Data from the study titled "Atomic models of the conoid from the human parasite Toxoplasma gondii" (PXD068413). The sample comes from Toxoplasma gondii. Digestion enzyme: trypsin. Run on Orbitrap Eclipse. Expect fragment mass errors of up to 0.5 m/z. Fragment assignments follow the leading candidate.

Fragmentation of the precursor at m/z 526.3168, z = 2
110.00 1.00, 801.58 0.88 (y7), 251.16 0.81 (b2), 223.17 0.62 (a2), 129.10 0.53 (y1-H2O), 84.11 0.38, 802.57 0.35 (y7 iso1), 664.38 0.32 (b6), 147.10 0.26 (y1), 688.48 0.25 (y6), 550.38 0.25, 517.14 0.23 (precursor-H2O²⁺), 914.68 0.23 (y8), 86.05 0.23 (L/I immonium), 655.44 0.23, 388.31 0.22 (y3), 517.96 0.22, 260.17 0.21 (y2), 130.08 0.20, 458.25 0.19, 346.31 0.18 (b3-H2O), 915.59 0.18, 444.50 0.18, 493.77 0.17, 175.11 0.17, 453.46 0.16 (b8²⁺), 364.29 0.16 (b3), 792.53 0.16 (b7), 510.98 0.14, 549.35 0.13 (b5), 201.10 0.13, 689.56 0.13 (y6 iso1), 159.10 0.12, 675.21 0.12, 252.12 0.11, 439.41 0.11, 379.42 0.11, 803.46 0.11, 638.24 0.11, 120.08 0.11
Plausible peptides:
* HLINADKLK | very high
Elemental formula: C47H82N14O13
Monoisotopic mass: 1050.6186 Da
Bonds covered: 7 of 8
Taxon: Toxoplasma gondii